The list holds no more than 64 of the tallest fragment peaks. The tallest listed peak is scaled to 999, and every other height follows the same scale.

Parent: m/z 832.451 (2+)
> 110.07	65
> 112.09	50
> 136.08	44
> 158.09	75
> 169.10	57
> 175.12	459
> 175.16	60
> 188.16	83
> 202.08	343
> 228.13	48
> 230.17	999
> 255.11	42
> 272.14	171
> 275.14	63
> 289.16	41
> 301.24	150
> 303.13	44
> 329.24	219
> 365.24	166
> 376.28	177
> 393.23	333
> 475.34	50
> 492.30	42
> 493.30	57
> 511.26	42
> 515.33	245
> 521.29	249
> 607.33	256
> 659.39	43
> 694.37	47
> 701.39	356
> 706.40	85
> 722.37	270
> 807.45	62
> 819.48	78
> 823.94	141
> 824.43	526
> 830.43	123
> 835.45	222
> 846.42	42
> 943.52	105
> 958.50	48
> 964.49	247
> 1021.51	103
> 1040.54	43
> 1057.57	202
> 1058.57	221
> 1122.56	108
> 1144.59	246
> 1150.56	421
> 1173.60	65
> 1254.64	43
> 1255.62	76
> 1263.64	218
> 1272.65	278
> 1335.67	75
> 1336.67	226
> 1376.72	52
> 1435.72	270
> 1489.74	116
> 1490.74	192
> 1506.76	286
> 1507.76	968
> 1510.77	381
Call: [TMT6plex]-VYDVLNQNQSVR, very strong
PTMs: a TMT 6/10/11-plex tag on the N-terminus | Formula: C69[13C]4H119N20[15N]O23 | Theoretical neutral mass: 1662.8892 Da | Matched intensity: 27% | Cleavages seen: 6 of 11 | From protein: Outer membrane protein beta-barrel domain-containing protein (EU348_04820, A0A411DJK1) | Position in protein: 891-902 | Precursor neutral mass: 1662.887 Da
Interpreted peaks: 112.09 -> Imm-R-NH3, 136.08 -> Imm-Y, 158.09 -> y1-NH3, 175.12 -> y1, 230.17 -> intact tag, 301.24 -> a1, 329.24 -> b1, 492.30 -> b2, 607.33 -> b3, 706.40 -> b4, 819.48 -> b5, 823.94 -> prec-NH3++, 958.50 -> y8, 1040.54 -> y9-NH3, 1057.57 -> y9, 1058.57 -> y9 M+1, 1335.67 -> y11

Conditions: The sample derives from Chryseobacterium sp. P567. Recorded for this sample: strain: WX1; material: cells; time: 24 h; medium: doxycycline degradation medium. Digestion of the proteins employed trypsin. Mass spectrometer: Orbitrap Exploris 480. Fragmentation method: HCD.